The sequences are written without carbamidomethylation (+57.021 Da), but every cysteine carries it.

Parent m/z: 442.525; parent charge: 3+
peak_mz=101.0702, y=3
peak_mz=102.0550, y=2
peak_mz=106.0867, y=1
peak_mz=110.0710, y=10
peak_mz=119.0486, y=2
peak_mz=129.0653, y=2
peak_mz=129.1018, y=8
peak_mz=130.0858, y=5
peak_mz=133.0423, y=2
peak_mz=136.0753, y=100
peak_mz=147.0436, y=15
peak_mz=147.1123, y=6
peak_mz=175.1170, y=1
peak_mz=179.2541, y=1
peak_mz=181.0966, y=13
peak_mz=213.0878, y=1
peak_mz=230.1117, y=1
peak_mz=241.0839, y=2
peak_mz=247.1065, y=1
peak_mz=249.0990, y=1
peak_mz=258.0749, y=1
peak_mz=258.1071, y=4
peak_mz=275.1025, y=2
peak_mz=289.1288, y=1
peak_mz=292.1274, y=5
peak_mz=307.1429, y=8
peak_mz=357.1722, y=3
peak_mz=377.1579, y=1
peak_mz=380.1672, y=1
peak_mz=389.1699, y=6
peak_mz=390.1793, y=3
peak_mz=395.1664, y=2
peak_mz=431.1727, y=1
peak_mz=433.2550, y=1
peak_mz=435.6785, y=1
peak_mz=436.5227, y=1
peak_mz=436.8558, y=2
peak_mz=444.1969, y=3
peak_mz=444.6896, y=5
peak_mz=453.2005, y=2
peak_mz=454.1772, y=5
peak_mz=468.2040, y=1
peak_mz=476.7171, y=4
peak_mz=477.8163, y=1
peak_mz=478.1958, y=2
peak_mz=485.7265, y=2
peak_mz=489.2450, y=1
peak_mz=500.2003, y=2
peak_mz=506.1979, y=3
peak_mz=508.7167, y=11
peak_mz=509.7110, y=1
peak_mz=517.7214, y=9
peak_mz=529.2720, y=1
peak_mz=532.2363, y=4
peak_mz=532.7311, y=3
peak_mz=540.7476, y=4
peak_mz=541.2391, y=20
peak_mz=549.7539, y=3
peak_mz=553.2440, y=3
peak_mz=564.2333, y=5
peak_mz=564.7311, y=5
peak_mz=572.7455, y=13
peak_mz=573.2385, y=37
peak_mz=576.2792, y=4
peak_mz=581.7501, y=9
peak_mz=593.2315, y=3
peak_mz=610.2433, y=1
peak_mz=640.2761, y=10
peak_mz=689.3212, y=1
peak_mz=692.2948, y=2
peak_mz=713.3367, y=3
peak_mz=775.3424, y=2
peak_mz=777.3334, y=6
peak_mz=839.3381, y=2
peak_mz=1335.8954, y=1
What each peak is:
ion	m/z
y1 +K	147.1123
y2 +C	307.1429
y3 +M[+15.9949]	454.1772
y4 +V	553.2440
y5 +S	640.2761
y6 +H	777.3334
y6(2+)	389.1699
y7(2+) +Q	453.2005
y8(2+) +E	517.7214
y9(2+) +Q	581.7501
b2 +YQ	292.1274
y1-H2O	129.1018
y1-NH3	130.0858
y3-CH4SO	390.1793
y4-CH4SO	489.2450
y5-CH4SO	576.2792
y6-CH4SO	713.3367
y6-CH4SO(2+)	357.1722
y6-H2O(2+)	380.1672
y7-H2O(2+)	444.1969
y7-NH3(2+)	444.6896
y8-H2O(2+)	508.7167
y9-CH4SO(2+)	549.7539
y9-H2O(2+)	572.7455
y9-NH3(2+)	573.2385
b2-NH3	275.1025
precursor-H2O(3+)	436.5227
internal QE-CO	230.1117
internal QE	258.1071
internal EQH-H2O	377.1579
internal EQH	395.1664
imm. Q	101.0702
imm. E	102.0550
imm. H	110.0710
imm. C(cam)	133.0423
imm. Y	136.0753
precursor-H2O(3+) iso1	436.8558
Sequence: YQEQHSVM[+15.9949]CK (confidence 99%)
Modifications: oxidation on M8; Calculated mass: 1324.5540 Da; Cleavages seen: 9 of 9; Taxon: Homo sapiens; Precursor neutral mass: 1324.553 Da

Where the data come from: The specimen is from Homo sapiens. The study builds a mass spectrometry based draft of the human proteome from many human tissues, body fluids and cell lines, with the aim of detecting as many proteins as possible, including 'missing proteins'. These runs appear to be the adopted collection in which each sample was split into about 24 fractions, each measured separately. The proteins had been digested by trypsin. Method used for fragmentation: HCD.